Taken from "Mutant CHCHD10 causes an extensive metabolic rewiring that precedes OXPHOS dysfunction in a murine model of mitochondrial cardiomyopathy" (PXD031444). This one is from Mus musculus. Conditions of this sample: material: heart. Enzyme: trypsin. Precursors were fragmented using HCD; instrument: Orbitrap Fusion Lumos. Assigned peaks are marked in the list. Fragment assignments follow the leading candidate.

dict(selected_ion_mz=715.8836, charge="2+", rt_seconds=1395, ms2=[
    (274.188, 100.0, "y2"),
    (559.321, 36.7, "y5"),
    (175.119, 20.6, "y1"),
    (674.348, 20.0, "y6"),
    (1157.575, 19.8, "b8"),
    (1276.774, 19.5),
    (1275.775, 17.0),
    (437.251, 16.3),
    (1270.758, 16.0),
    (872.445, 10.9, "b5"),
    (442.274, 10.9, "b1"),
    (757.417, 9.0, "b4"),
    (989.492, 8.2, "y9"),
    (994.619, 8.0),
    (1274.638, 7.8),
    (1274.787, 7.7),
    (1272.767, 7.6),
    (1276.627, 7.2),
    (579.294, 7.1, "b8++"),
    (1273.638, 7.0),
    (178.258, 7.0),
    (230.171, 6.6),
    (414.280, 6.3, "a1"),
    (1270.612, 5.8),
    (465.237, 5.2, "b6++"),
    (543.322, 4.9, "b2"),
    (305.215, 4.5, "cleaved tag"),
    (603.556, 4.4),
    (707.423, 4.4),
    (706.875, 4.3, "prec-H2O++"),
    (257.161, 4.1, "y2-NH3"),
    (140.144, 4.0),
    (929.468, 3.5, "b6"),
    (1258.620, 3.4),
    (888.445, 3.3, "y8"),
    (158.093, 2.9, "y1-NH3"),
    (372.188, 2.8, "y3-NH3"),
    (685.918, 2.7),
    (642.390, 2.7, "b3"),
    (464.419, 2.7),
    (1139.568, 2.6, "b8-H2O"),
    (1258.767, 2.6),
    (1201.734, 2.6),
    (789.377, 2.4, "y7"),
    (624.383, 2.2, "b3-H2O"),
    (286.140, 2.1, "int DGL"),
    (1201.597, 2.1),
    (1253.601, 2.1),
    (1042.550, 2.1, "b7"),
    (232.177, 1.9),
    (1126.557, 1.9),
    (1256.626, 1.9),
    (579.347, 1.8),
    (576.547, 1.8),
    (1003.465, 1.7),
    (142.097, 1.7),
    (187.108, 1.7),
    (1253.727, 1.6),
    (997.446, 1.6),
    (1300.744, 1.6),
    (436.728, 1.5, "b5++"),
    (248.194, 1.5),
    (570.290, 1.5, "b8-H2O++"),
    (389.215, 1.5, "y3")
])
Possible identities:
  (+304.21)-HTVDDGLDVR (confidence 99%)
Mods: a TMTpro tag on the N-terminus; Molecular formula: C54[13C]7H100N16[15N]2O21; Intensity explained: 62%; Protein match: Cullin-associated NEDD8-dissociated protein 2 (Cand2, Q6ZQ73); Taxon: Mus musculus; Measured neutral mass: 1429.753 Da; Order not shown by the fragments: none